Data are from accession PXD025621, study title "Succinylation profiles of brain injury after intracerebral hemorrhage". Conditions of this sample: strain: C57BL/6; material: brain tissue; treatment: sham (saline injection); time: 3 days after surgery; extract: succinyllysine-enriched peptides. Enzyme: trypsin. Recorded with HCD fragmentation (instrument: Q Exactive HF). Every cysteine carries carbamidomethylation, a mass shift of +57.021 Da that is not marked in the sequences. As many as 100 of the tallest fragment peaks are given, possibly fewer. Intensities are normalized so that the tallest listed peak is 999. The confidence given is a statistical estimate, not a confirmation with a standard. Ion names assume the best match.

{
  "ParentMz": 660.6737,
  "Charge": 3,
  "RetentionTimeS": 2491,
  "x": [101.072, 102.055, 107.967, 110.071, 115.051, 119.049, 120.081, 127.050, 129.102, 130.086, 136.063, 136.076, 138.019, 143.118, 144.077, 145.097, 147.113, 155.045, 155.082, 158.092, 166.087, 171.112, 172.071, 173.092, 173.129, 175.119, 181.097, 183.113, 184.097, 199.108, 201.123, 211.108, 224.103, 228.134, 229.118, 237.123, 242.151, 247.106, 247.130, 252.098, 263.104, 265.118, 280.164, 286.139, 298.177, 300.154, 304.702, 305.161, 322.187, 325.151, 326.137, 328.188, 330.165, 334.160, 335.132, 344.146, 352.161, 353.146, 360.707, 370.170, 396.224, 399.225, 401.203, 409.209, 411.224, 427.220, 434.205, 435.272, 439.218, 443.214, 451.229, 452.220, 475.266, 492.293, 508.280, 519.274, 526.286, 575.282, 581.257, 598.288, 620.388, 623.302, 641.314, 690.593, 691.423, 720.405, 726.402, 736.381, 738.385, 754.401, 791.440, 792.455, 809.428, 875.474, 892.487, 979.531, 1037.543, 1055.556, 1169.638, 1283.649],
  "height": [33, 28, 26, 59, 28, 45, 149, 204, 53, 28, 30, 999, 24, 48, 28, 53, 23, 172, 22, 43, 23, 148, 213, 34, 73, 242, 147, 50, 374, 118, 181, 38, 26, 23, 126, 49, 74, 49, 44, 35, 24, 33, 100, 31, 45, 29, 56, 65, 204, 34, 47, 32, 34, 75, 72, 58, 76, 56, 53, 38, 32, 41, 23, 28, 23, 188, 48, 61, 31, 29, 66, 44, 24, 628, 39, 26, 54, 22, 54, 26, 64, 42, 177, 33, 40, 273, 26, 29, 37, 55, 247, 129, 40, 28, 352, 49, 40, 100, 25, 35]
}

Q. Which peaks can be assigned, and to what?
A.
y1 +R	175.119
y2 +F	322.187
y3 +L	435.272
y4 +G	492.293
y5 +K(+100.02)	720.405
y5++	360.707
y6 +A	791.440
y6++	396.224
y7 +T	892.487
y8 +Y	1055.556
y10 +DL	1283.649
b2 +GN	172.071
b4 +PT	370.170
b6 +VE	598.288
y1-NH3	158.092
y2-NH3	305.161
y4-NH3	475.266
y8-H2O	1037.543
y8-H2O++	519.274
b2-NH3	155.045
b3-NH3	252.098
b4-H2O	352.161
b4-NH3	353.146
b5-H2O	451.229
b5-NH3	452.220
b6-NH3	581.257
a2	144.077
int(GL-CO)	143.118
int(TA-CO)	145.097
int(TA-H2O)	155.082
int(GL)	171.112
int(TA)	173.092
int(TV-CO)	173.129
int(PT-H2O)	181.097
int(TV-H2O)	183.113
int(PT)	199.108
int(TV)	201.123
int(VE-H2O)	211.108
int(VE)	229.118
int(YT-CO)	237.123
int(YT-H2O)	247.106
int(YT)	265.118
int(PTV-H2O)	280.164
int(K(+100.02)G)	286.139
int(PTV)	298.177
int(AK(+100.02))	300.154
int(EVD-H2O)	326.137
int(VEV)	328.188
int(TVE)	330.165
int(EVD)	344.146
int(K(+100.02)GL)	399.225
int(TAK(+100.02))	401.203
int(PTVE)	427.220
int(VEVD)	443.214
int(PTVEV)	526.286
int(PTVEVD)	641.314
imm(E)	102.055
imm(F)	120.081
imm(Y)	136.076

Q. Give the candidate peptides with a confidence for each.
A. GNPTVEVDLYTAK(+100.02)GLFR
Certainty: 99%

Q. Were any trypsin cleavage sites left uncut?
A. Zero missed sites.

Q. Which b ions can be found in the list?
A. b2, b4 and b6.

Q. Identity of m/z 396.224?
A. The signal at m/z 396.224 is annotated y6++: the last 6 residues (AKGLFR), charge 2+.

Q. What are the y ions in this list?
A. y1, y2, y3, y4, y5, y6, y7, y8 and y10.